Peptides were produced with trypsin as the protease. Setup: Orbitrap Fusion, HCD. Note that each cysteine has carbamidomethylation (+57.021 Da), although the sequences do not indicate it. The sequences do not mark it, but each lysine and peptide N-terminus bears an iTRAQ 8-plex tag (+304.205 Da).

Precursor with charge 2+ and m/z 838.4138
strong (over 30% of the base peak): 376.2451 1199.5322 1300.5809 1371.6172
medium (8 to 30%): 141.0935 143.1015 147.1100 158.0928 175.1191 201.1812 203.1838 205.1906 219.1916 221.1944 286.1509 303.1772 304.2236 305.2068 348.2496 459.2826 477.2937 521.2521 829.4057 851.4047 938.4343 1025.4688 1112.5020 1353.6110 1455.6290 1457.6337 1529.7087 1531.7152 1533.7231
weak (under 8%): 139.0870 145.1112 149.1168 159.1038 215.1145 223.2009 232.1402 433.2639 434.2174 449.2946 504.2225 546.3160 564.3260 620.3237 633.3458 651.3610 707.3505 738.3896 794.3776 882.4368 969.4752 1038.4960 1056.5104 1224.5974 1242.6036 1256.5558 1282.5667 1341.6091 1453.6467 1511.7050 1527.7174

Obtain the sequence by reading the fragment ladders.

From precursor m/z 838.4138 and charge 2+, the neutral mass comes to 1674.813 Da.

y ladder, starting at 19.018 for water plus a proton, read from the C-terminus:
y1 175.1191: +156.1013 = R
y2 232.1402: +57.0211 = G
y3 303.1772: +71.0370 = A
y4 434.2174: +131.0402 = M
y5 521.2521: +87.0347 = S
y6 620.3237: +99.0716 = V
y7 707.3505: +87.0268 = S
y8 794.3776: +87.0271 = S
y9 851.4047: +57.0271 = G
y10 938.4343: +87.0296 = S
y11 1025.4688: +87.0345 = S
y12 1112.5020: +87.0332 = S
y13 1199.5322: +87.0302 = S
y14 1300.5809: +101.0487 = T
Subtract the last y ion from the whole peptide (MH+): 375.24 = A with the terminal +304.21

b ladder, read from the N-terminal end, beginning with a proton (1.007):
b1 376.2451: +375.2378 = A with the terminal +304.21
b2 477.2937: +101.0486 = T
b3 564.3260: +87.0323 = S
b4 651.3610: +87.0350 = S
b5 738.3896: +87.0286 = S
b7 882.4368: +144.0472 = a gap that could be G + S
b8 969.4752: +87.0384 = S
b9 1056.5104: +87.0352 = S
b? 1242.6036: +186.0932 = a gap that could be W, or S + V

Calculated mass 1674.815 Da; matched peptide ATSSSSGSSVSMAGR.

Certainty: 99%
Identified fragments: b1 = 376.2451, y14 = 1300.5809, y13 = 1199.5322, y12 = 1112.5020, y1 = 175.1191, y11 = 1025.4688, parent-H2O²⁺ = 829.4057, y10 = 938.4343, b2 = 477.2937, y9 = 851.4047, a1 = 348.2496, y5 = 521.2521, b2-H2O = 459.2826, y1-NH3 = 158.0928, y3 = 303.1772, y3-NH3 = 286.1509, y4 = 434.2174, b9-H2O = 1038.4960, b3 = 564.3260, y14-H2O = 1282.5667, y7 = 707.3505, b9 = 1056.5104, y2 = 232.1402, y8 = 794.3776, y2-NH3 = 215.1145, b5 = 738.3896, y6 = 620.3237, b8 = 969.4752, b3-H2O = 546.3160, b11 = 1242.6036, y5-NH3 = 504.2225, b11-H2O = 1224.5974, b4 = 651.3610, b7 = 882.4368, b4-H2O = 633.3458